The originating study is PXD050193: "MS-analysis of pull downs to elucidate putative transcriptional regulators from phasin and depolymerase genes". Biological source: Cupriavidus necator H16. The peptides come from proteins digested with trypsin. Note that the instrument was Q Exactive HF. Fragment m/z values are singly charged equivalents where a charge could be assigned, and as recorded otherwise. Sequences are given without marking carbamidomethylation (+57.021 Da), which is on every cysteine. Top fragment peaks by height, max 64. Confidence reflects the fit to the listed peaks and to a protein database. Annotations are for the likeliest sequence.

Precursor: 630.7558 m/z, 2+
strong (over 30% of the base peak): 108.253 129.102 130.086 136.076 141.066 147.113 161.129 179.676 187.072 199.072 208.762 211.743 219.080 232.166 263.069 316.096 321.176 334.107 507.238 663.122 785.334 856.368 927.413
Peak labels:
| m/z | ion |
|---|---|
| 147.113 | y1 +K |
| 321.176 | y3 +SS |
| 507.238 | y5 +AD |
| 785.334 | y7 +YD |
| 856.368 | y8 +A |
| 927.413 | y9 +A |
| 187.072 | b2 +AD |
| 334.107 | b3 +M[Oxidation] |
| 129.102 | y1-H2O |
| 130.086 | y1-NH3 |
| 316.096 | b3-H2O |
| 219.080 | int. M[Oxidation]A |
| 263.069 | int. DM[Oxidation] |
| 136.076 | imm. Y |
First choice: ADM[Oxidation]AAYDADSSK
Reliability: 99%
Alternatives: nothing close
Chemical formula: C50H77N13O23S
Monoisotopic mass: 1259.4976 Da
Precursor mass error: -0.4 ppm
Backbone bonds with an ion: 7 of 11
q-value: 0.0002
Protein: Isocitrate lyase (iclA, Q0K9L3)
Species: Cupriavidus necator
Precursor neutral mass: 1259.497 Da